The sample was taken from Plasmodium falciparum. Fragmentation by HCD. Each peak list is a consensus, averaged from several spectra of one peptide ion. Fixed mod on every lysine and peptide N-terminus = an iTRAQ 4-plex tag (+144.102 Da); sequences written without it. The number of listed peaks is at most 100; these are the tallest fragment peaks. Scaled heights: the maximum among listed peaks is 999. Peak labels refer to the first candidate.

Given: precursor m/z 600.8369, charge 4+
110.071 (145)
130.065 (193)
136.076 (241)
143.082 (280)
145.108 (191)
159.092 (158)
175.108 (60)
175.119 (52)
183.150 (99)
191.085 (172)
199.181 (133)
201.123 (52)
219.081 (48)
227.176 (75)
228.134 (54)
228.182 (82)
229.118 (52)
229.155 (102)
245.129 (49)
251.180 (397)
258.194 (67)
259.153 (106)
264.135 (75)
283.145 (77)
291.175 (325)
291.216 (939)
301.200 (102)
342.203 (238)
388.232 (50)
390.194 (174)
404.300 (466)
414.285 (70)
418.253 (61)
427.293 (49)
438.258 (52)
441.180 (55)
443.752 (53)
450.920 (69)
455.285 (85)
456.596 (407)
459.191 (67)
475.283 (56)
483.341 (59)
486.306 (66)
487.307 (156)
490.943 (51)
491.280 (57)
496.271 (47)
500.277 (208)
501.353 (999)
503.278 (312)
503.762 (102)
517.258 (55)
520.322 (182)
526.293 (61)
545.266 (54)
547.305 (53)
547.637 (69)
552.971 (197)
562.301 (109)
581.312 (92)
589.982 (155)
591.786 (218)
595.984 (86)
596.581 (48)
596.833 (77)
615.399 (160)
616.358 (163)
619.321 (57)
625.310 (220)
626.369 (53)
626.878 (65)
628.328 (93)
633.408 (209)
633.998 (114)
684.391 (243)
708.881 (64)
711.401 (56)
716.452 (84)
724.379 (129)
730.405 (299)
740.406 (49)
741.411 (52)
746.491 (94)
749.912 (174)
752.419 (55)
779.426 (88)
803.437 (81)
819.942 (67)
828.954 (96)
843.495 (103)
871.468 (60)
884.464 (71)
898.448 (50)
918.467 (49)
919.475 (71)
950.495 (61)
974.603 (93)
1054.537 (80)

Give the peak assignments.
y1 +K 291.216, y2 +L 404.300, y3 +P 501.353, y3^2 251.180, y4 +N 615.399, y10^2 779.426, b1 +N 259.153, b2 +M 390.194, b3 +L 503.278, b4 +L 616.358, b5 +N 730.405, b6 +L 843.495, b8^2 +HK 626.878, b8^3 418.253, b9^2 +D 684.391, b9^3 456.596, b10^2 +M 749.912, b10^3 500.277, b11^3 +W 562.301, b12^3 +T 595.984, b13^2 +N 950.495, b13^3 633.998, y3-18 483.341, b12-18^2 884.464, a3 475.283, precursor-17^4 596.581, internal LL-28 199.181, internal LL 227.176, internal LN 228.134, internal ML 245.129, internal KD 388.232, H immonium 110.071, W immonium 159.092, intact tag 145.108, precursor-17^4 iso1 596.833

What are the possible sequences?
NMLLNLHKDMWTNPLK
Assignment confidence: 0.99
Close rivals: n/a

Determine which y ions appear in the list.
y1, y2, y3, y4 and y10.